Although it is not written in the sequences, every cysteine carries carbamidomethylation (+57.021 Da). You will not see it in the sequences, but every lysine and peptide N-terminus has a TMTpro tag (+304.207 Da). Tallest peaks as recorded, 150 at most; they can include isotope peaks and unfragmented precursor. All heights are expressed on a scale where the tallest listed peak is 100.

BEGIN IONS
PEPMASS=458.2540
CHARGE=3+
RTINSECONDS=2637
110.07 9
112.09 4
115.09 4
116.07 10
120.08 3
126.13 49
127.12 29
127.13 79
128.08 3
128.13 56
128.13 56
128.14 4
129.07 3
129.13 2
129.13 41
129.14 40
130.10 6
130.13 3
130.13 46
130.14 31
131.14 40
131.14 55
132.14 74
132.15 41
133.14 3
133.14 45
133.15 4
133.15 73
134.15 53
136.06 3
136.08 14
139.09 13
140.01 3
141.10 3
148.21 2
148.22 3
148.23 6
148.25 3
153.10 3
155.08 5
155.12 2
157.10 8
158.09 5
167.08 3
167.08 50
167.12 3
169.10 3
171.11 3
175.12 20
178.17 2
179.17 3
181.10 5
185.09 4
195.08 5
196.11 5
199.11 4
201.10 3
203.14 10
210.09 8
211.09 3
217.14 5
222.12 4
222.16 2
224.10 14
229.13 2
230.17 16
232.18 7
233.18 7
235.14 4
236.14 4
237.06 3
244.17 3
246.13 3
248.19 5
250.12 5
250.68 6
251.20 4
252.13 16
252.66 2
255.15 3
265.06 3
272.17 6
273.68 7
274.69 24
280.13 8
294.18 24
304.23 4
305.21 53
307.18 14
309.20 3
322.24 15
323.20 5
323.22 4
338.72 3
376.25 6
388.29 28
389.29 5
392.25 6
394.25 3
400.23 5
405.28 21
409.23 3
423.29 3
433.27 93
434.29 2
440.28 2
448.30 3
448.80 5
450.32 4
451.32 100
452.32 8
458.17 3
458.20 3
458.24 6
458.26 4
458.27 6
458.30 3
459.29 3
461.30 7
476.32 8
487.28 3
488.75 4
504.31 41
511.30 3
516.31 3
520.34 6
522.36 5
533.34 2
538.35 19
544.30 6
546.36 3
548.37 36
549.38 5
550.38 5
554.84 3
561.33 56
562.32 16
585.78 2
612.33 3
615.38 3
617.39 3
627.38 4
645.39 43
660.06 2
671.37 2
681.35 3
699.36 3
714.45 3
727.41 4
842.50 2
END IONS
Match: QAGPS(ph)PK
Estimated confidence: confident, 99%
PTMs: phosphorylation on S5; Mass error: -0.5 ppm; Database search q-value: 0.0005; From protein: Protein dispatched homolog 2 (DISP2, A7MBM2); Neutral mass: 1371.740 Da
Interpreted peaks:
126.13,tag reporter
127.12,tag reporter
127.13,tag reporter
128.13,tag reporter
128.13,tag reporter
128.14,tag reporter
129.13,tag reporter
129.13,tag reporter
129.14,tag reporter
130.13,tag reporter
130.13,tag reporter
130.14,tag reporter
131.14,tag reporter
131.14,tag reporter
132.14,tag reporter
132.15,tag reporter
133.14,tag reporter
133.14,tag reporter
133.15,tag reporter
133.15,tag reporter
134.15,tag reporter
274.69,y2 2+
305.21,cleaved tag
309.20,y3-H3PO4 2+
405.28,a1
433.27,b1
434.29,y1-NH3
451.32,y1
452.32,y1 isotope
458.26,p 3+
476.32,a2
487.28,b2-NH3
504.31,b2
533.34,a3
544.30,b3-NH3
548.37,y2
549.38,y2 isotope
561.33,b3
617.39,y3-H3PO4
714.45,y4-H3PO4
727.41,b5-H3PO4
842.50,y6-H3PO4

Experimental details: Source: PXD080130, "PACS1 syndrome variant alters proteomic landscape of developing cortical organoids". The material is from Homo sapiens. Experimental condition: material: cortical organoids. Enzymatic digestion was performed using trypsin. MS instrument: Orbitrap Fusion Lumos | fragmentation: HCD.